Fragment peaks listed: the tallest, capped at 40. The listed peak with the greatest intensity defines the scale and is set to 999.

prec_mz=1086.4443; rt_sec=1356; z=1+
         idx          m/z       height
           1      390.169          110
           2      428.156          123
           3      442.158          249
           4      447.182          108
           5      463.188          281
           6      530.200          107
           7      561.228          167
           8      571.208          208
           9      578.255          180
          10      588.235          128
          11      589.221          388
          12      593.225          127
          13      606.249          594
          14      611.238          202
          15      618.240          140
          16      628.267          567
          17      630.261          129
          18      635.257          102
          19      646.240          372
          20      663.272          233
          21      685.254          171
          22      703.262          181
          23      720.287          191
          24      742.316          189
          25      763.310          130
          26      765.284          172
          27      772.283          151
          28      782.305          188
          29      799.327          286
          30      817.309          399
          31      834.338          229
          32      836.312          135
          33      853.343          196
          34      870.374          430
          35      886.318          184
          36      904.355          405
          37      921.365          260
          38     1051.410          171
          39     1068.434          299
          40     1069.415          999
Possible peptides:
1. SEAGNFGGNSF - 0.99
Modified residues: none
Formula: C46H63N13O18
Calculated mass: 1085.4414 Da
Precursor mass error: -4.0 ppm
Matched intensity: 76%
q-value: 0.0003
From protein: Replication protein A 32 kDa subunit (RPA2, P15927)
Protein positions: 189-199
Precursor neutral mass: 1085.437 Da
Fragment ions:
mz,ion
628.267,y6
742.316,y7
799.327,y8
870.374,y9
606.249,b6
663.272,b7
720.287,b8
834.338,b9
921.365,b10
463.188,y5-H2O
611.238,y6-NH3
782.305,y8-NH3
853.343,y9-NH3
442.158,b5-NH3
588.235,b6-H2O
589.221,b6-NH3
646.240,b7-NH3
703.262,b8-NH3
817.309,b9-NH3
904.355,b10-NH3
578.255,a6
1068.434,p-H2O
1069.415,p-NH3
390.169,int(AGNF)

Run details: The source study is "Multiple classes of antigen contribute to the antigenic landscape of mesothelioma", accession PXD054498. The sample was obtained from Homo sapiens. No protease step here; the peptides were measured undigested. The instrument in this experiment was Bruker Daltonics timsTOF series.